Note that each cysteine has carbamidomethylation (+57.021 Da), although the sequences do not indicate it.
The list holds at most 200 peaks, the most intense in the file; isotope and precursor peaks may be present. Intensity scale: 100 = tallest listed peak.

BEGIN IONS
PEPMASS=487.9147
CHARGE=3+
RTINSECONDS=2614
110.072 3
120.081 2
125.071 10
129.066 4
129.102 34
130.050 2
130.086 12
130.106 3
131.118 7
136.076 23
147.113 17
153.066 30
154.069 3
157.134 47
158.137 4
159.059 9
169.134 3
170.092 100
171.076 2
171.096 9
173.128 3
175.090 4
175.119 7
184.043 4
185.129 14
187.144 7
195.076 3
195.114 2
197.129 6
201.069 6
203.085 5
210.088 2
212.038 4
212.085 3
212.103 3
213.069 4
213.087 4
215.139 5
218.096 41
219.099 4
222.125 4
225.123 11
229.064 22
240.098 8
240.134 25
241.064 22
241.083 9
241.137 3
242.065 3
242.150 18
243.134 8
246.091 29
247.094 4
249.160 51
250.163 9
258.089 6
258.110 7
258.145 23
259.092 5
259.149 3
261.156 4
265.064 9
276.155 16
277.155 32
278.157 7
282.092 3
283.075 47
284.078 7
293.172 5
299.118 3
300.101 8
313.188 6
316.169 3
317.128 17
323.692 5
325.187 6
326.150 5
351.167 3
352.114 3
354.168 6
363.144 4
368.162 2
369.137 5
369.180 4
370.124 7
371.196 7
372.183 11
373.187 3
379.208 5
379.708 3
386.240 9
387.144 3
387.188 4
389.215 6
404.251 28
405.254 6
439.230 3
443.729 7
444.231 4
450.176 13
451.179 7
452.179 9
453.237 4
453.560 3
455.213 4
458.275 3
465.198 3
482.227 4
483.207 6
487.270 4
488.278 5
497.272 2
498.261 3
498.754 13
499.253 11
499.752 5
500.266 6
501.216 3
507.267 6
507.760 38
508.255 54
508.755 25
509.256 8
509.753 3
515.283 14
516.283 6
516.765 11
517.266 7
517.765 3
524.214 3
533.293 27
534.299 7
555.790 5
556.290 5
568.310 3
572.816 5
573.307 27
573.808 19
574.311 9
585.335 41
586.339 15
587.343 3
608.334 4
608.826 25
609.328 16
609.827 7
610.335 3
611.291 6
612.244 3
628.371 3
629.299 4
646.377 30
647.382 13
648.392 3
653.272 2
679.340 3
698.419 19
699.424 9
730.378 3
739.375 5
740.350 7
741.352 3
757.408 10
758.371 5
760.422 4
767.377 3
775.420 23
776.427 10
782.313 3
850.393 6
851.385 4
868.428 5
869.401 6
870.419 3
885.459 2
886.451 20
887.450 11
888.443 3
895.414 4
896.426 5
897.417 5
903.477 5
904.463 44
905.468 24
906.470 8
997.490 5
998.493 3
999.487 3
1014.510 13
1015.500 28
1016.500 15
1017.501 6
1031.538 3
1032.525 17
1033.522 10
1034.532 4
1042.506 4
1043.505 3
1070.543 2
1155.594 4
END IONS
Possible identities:
- NMAIQQ(+0.98)ELEKEK	high
- NMAIQ(+0.98)QELEKEK	very low
Same sequence; the site is what is uncertain.
Molecular formula: C61H104N16O23S
Protein match: STAM-binding protein (STAMBP, O95630)
Protein positions: 135-146
Organism: Homo sapiens
Precursor neutral mass: 1460.722 Da
Order not fixed by the main ion series: N1-M2
Peak assignments for the leading candidate: 129.102 y1-H2O, 130.086 y1-NH3, 130.106 y1-H2O iso1, 147.113 y1, 157.134 int AI-CO, 158.137 int AI-CO iso1, 175.090 int MA-CO, 185.129 int AI, 203.085 int MA, 215.139 int EL-CO, 218.096 a2, 219.099 a2 iso1, 225.123 int EL-H2O, 229.064 b2-NH3, 241.083 int Q(+0.98)E-H2O, 242.150 int IQ, 243.134 int EL, 246.091 b2, 247.094 b2 iso1, 258.110 int QQ(+0.98), 258.145 y2-H2O, 259.092 int Q(+0.98)E, 259.149 y2-H2O iso1, 276.155 y2, 299.118 b3-H2O, 300.101 b3-NH3, 313.188 int AIQ, 316.169 int MAI, 317.128 b3, 323.692 y5(2+), 369.180 int EKE-H2O, 371.196 int IQQ(+0.98), 379.208 y6-H2O(2+), 379.708 y6-H2O(2+) iso1, 386.240 y3-H2O, 387.188 int EKE, 404.251 y3, 405.254 y3 iso1, 443.729 y7-H2O(2+), 444.231 int MAIQ, 501.216 int Q(+0.98)ELE, 507.760 y8-H2O(2+), 508.255 y8-NH3(2+), 508.755 y8-NH3(2+) iso1, 509.256 y8-NH3(2+) iso2, 509.753 y8-NH3(2+) iso3, 515.283 y4-H2O, 516.283 y4-H2O iso1, 516.765 y8(2+), 517.266 y8(2+) iso1, 517.765 y8(2+) iso2, 533.293 y4, 534.299 y4 iso1, 573.307 y9(2+), 573.808 y9(2+) iso1, 574.311 y9(2+) iso2, 608.826 y10(2+), 609.328 y10(2+) iso1, 609.827 y10(2+) iso2, 628.371 y5-H2O, 646.377 y5, 647.382 y5 iso1, 757.408 y6-H2O, 775.420 y6, 776.427 y6 iso1, 886.451 y7-H2O, 887.450 y7-H2O iso1, 904.463 y7, 905.468 y7 iso1, 906.470 y7 iso2, 1014.510 y8-H2O, 1015.500 y8-NH3, 1016.500 y8-NH3 iso1, 1017.501 y8-NH3 iso2, 1032.525 y8, 1033.522 y8 iso1, 1034.532 y8 iso2

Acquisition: The sample comes from Homo sapiens. The protease here was trypsin. How were the ions fragmented? By HCD.